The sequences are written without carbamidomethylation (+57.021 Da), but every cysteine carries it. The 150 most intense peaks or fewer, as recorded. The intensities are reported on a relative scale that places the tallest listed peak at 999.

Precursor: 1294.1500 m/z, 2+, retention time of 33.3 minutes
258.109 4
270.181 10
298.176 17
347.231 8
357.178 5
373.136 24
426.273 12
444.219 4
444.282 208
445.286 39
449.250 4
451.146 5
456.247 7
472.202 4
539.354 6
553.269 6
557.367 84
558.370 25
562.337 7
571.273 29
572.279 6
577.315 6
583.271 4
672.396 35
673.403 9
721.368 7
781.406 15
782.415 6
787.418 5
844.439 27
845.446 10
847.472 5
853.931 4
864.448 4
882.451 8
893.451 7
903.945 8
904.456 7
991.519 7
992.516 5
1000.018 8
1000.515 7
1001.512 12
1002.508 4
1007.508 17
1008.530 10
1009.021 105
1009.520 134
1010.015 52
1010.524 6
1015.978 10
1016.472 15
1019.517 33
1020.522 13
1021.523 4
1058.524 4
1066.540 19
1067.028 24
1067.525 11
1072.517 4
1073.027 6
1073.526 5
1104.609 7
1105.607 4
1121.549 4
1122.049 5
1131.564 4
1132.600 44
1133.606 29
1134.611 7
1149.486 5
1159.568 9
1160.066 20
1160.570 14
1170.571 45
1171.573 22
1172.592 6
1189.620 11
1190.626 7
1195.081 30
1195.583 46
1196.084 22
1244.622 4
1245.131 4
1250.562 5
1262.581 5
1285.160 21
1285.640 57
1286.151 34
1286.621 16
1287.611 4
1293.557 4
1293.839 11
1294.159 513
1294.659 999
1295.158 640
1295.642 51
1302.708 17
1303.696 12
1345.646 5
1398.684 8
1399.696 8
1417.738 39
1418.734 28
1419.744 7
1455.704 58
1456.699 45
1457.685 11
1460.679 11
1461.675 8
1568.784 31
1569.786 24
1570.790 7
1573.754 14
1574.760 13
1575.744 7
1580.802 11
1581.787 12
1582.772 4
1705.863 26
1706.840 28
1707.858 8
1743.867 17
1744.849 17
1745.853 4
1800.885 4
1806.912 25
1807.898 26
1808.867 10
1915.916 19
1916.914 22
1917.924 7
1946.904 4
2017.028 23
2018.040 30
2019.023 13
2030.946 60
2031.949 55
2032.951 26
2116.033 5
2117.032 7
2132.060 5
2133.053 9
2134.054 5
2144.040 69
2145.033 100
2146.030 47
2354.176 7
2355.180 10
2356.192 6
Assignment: VVAGEDPITHLGLDYYGDDLPLSK
Reliability: confident, 99%
PTMs: none | Elemental formula: C117H179N27O39 | Calculated mass: 2586.2853 Da | Intensity explained: 91% | Protein match: Myo-inositol-1-phosphate synthase (MXAN_0452, Q1DF51) | Protein positions: 421-444 | Order not fixed by the main ion series: G4-E5, P7-I8, S23-K24
Assigned peaks:
ion	m/z
precursor++ isotope	1294.659
precursor++ 2nd isotope	1295.158
precursor++	1294.159
y4	444.282
y18++ isotope	1009.520
y18++	1009.021
b20 isotope	2145.033
y5	557.367
b20	2144.040
b19	2030.946
y13	1455.704
precursor-NH3++	1285.640
b19 isotope	2031.949
y18++ 2nd isotope	1010.015
b20 2nd isotope	2146.030
y22++ isotope	1195.583
y13 isotope	1456.699
y10	1170.571
b11	1132.600
b14	1417.738
y4 isotope	445.286
y6	672.396
precursor-NH3++ isotope	1286.151
b10	1019.517
y14	1568.784
y22++	1195.081
y18 isotope	2018.040
b6	571.273
b11 isotope	1133.606
b14 isotope	1418.734
y8	844.439
y15	1705.863
b19 2nd isotope	2032.951
y5 isotope	558.370
y16	1806.912
internal AGED	373.136
y14 isotope	1569.786
y18	2017.028
y22++ 2nd isotope	1196.084
b18 isotope	1916.914
y10 isotope	1171.573
precursor-H2O++	1285.160
y21++ isotope	1160.066
b18	1915.916
y19++	1066.540
y9	1007.508
internal PLS	298.176
b16	1743.867
b13	1302.708
b19++ isotope	1016.472
b8	781.406
y21++ 2nd isotope	1160.570
b10 isotope	1020.522
b10-H2O	1001.512
y4-H2O	426.273
b12	1189.620
b15	1580.802
b19++	1015.978
b22 isotope	2355.180
b3	270.181
y8 isotope	845.446
y6 isotope	673.403
y21++	1159.568
y19 isotope	2133.053
b9	882.451
y12	1398.684
y16++	903.945
y12 isotope	1399.696
y18-H2O++	1000.018
y3	347.231
internal PITHL	562.337
a10	991.519
a20 isotope	2117.032
a11	1104.609
b12 isotope	1190.626
b18 2nd isotope	1917.924
y14 2nd isotope	1570.790
b14 2nd isotope	1419.744
b11 2nd isotope	1134.611
b22	2354.176
y18-H2O++ isotope	1000.515
b5	456.247
b22 2nd isotope	2356.192
b20++ isotope	1073.027
y18++ 3rd isotope	1010.524
b8 isotope	782.415
b6-H2O	553.269
b6 isotope	572.279
y5-H2O	539.354
y7	787.418
a20	2116.033
b20++ 2nd isotope	1073.526
y19	2132.060
y19 2nd isotope	2134.054
a10 isotope	992.516
internal VAGE	357.178
internal YGDD	451.146
b10-H2O isotope	1002.508
internal AGE	258.109
b10 2nd isotope	1021.523
a11 isotope	1105.607
b20++	1072.517
b17	1800.885
y23++	1244.622
b9-H2O	864.448
internal PITH	449.250
y23++ isotope	1245.131

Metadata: The material is from Myxococcus xanthus DK 1622. Recorded for this sample: strain: DK1622 background; material: cells. Peptides were produced with trypsin as the protease. Peptides were fragmented with HCD and the spectra were recorded on Orbitrap Exploris 480.